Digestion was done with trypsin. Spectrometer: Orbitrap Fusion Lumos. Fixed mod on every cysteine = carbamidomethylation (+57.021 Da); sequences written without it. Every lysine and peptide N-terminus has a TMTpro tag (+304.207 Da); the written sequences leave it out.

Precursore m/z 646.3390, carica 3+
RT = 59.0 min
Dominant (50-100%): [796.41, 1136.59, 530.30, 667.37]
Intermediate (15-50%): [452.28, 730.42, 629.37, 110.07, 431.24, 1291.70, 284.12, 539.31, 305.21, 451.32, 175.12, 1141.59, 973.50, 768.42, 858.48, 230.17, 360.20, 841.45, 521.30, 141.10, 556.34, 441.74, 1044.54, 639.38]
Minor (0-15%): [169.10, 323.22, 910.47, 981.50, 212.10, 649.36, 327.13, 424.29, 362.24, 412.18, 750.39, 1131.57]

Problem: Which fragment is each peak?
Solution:
y1 +R: 175.12
y3 +GQ: 360.20
y4 +A: 431.24
y5 +V: 530.30
y6 +V: 629.37
y7 +T: 730.42
y8 +Q: 858.48
y9 +D: 973.50
y10 +A: 1044.54
y11 +P: 1141.59
b1 +F: 452.28
b2 +S: 539.31
b3 +Q: 667.37
b4 +E: 796.41
y8-NH3: 841.45
b2-H2O: 521.30
b3-H2O: 649.36
a1: 424.29
a3: 639.38
a4: 768.42
int. PA-CO: 141.10
int. PA: 169.10
int. PAD: 284.12
int. PADQ: 412.18
whole tag: 305.21

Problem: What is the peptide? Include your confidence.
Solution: {"FSQEPADQTVVAGQR": "99%"}

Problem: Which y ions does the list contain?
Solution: y1, y3, y4, y5, y6, y7, y8, y9, y10 and y11.